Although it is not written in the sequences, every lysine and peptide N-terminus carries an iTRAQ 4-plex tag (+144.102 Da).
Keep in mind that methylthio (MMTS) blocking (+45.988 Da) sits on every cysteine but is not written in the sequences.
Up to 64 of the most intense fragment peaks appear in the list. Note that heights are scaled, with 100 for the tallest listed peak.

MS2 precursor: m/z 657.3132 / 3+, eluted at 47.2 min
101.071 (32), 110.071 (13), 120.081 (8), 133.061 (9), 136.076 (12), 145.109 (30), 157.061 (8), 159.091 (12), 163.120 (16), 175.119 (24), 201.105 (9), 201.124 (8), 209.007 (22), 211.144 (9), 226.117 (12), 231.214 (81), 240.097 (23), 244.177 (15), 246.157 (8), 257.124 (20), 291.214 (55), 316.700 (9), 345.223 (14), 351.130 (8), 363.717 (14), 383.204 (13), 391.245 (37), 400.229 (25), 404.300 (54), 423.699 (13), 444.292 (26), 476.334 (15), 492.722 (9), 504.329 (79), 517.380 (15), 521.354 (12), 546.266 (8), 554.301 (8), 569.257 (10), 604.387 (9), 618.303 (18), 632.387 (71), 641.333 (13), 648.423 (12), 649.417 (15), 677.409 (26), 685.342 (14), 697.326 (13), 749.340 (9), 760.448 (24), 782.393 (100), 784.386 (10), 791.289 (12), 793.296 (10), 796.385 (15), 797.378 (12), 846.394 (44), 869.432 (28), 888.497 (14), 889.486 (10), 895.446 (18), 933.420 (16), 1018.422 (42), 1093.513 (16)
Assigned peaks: 782.393 is y7-CH4SO; 504.329 is b3; 632.387 is b4; 846.394 is y7; 1018.422 is y9-CH4SO; 391.245 is b2; 101.071 is Imm-Q; 145.109 is tag ion; 869.432 is y8-CH4SO; 400.229 is y3; 175.119 is y1; 760.448 is b5; 618.303 is y5; 933.420 is y8; 244.177 is b1; 476.334 is a3; 888.497 is b6; 685.342 is y6-CH4SO; 423.699 is y7^2; 383.204 is y3-NH3; 749.340 is y6; 554.301 is y5-CH4SO; 120.081 is Imm-F
ID: VFLQQQCSPMAM(ox)PQR
Chance of being right: 0.95
Alternative assignments: none
PTMs: oxidation on M12
Formula: C80[13C]3H136N23[15N]O23S4
Monoisotopic mass: 1968.9164 Da
Share of listed intensity explained: 50%
Bond coverage: 12 of 14
Neutral mass: 1968.918 Da
Residues whose order the peaks leave open: A11-M12, P13-Q14

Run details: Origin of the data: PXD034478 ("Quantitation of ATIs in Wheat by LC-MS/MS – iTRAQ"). The study's record names Triticum aestivum and Triticum turgidum subsp. durum. Recorded for this sample: material: wholemeal flour (grain); extract: total extractable protein (50% 1-propanol, Tris-HCl, DTT), tryptic peptides; itraq mix: control cultivar (114, 116) and ATI-silenced line (115, 117). The enzyme used for digestion was trypsin. Data acquired on Q Exactive HF.